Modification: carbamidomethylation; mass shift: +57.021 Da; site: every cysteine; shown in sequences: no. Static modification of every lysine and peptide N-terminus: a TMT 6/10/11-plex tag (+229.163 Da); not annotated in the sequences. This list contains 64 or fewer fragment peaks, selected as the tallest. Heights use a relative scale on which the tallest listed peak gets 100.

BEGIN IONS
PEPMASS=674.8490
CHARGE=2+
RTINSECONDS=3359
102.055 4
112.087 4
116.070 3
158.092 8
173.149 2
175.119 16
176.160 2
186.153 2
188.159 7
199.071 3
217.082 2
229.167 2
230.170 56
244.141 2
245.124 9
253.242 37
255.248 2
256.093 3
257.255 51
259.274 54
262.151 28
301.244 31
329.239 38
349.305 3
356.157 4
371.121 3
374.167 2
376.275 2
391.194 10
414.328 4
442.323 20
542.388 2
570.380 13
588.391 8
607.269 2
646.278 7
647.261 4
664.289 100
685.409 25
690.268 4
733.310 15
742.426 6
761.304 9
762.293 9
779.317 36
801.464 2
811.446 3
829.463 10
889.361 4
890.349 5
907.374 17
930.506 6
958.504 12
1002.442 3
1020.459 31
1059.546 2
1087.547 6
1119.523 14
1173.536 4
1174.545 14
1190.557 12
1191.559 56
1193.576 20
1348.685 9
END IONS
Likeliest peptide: VIQN[+0.9840]GSEESR (prob. 99%)
Mass error: +0.1 ppm
Explained intensity: 64%
Peak identities:
175.119: y1
262.151: y2
391.194: y3
607.269: y5
664.289: y6
779.317: y7
907.374: y8
1020.459: y9
329.239: b1
442.323: b2
570.380: b3
685.409: b4
742.426: b5
829.463: b6
958.504: b7
1087.547: b8
158.092: y1-17
244.141: y2-18
245.124: y2-17
374.167: y3-17
646.278: y6-18
647.261: y6-17
761.304: y7-18
762.293: y7-17
889.361: y8-18
890.349: y8-17
1002.442: y9-18
811.446: b6-18
301.244: a1
414.328: a2
542.388: a3
801.464: a6
930.506: a7
1059.546: a8
1348.685: parent
199.071: SE-18 internal
217.082: SE internal
102.055: imm E
112.087: imm R-17
230.170: intact tag

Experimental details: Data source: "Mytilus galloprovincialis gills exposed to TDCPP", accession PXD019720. The origin of the sample is Mytilus galloprovincialis. Proteolysis was carried out with trypsin. What were the spectra measured on? LTQ Orbitrap Elite.